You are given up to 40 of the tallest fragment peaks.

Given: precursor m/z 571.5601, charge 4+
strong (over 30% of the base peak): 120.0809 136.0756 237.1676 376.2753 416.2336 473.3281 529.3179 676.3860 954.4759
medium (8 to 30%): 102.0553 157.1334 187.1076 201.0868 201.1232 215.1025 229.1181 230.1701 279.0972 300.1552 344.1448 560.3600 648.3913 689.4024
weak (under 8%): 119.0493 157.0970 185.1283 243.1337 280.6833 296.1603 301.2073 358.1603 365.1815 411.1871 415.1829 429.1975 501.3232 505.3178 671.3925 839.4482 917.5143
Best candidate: [+229.1629]-ADLFYDVEALDLESPK[+229.1629]
Confidence: 99%
Calculated monoisotopic mass: 2282.2088 Da
Bonds covered: 11 of 15
Protein match: Histidine-rich glycoprotein (HRG, P04196)
Position in protein: 220-235
Precursor neutral mass: 2282.211 Da
Stretches of unproven order: V7-L10, D11-L12
What each peak is: Imm-E (102.06) | Imm-F (120.08) | Imm-Y (136.08) | int(AL-CO) (157.13) | int(AL) (185.13) | int(DV-CO) (187.11) | int(EA) (201.09) | int(DL-CO) (201.12) | int(DV) (215.10) | int(DL) (229.12) | intact tag (230.17) | y2++ (237.17) | int(LE) (243.13) | int(YD) (279.10) | y3++ (280.68) | int(VEA) (300.16) | b1+ (301.21) | int(DVE) (344.14) | int(DLE) (358.16) | y1+ (376.28) | int(DVEA) (415.18) | b2+ (416.23) | int(EALD) (429.20) | y2+ (473.33) | a3+ (501.32) | b3+ (529.32) | y3+ (560.36) | a4+ (648.39) | y4-H2O+ (671.39) | b4+ (676.39) | y4+ (689.40) | b5+ (839.45) | y6+ (917.51) | b6+ (954.48)

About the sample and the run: The specimen is from Homo sapiens. Experimental condition: run type: fraction series; material: corneal stroma tissue (surgical lenticule); clinical group: myopia; tmt channels: low myopia (3 pools) and high myopia (3 pools); fraction: fraction 5. The protease used was trypsin. Peptides were fragmented with HCD and the spectra were recorded on Q Exactive.